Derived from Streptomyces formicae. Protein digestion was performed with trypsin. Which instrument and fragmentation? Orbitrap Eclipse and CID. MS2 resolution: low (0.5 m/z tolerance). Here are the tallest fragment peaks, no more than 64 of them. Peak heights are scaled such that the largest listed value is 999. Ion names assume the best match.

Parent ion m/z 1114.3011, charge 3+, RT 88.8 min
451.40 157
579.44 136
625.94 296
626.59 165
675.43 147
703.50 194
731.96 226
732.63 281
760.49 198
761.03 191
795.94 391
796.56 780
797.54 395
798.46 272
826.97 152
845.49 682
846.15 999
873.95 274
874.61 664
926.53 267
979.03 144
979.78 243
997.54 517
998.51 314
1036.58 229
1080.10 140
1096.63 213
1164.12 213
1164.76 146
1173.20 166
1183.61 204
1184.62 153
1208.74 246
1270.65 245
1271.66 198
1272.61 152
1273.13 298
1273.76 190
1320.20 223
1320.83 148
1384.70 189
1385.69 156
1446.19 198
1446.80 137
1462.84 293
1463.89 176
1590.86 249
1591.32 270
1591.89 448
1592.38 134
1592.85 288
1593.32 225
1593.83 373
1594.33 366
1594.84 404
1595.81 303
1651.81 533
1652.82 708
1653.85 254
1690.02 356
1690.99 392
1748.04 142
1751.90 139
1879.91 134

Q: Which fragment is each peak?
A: b11++ (845.49) | y13 (1651.81) | y6 (997.54) | y12 (1594.84) | b11 13C (1690.99) | b10++ (795.94) | b11 (1690.02) | y6 13C (998.51) | y12 13C (1595.81) | b20++ (1273.13) | b6++ (625.94) | b12++ (873.95) | y5 (926.53) | b10 (1590.86) | y9 (1270.65) | b15++ (1036.58) | b8++ (731.96) | y20++ (1320.20) | y7 (1096.63) | y8 (1183.61) | y9 13C (1271.66) | b23++ (1446.19) | b9++ (760.49) | b4 (703.50) | y10 (1384.70) | y1 (451.40) | y10 13C (1385.69) | y8 13C (1184.62) | b7++ or a4 (675.43) | b14++ (979.03) | b16++ (1080.10) | y2 (579.44)

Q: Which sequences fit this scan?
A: [TMTpro]-LVADK[TMTpro]DVLGAVGPLNSSVAESMQK[TMTpro]
Assignment confidence: 99%

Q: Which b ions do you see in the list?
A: b4, b6, b8, b9, b10, b11, b12, b14, b15, b16, b20 and b23.

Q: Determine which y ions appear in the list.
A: y1, y2, y5, y6, y7, y8, y9, y10, y12, y13 and y20.

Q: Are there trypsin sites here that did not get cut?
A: The chain stayed uncut after K5, which makes 1.

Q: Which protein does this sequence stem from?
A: Branched-chain amino acid ABC transporter, amino acid-binding protein (KY5_1964, A0A291Q5U5), residues 103 to 126.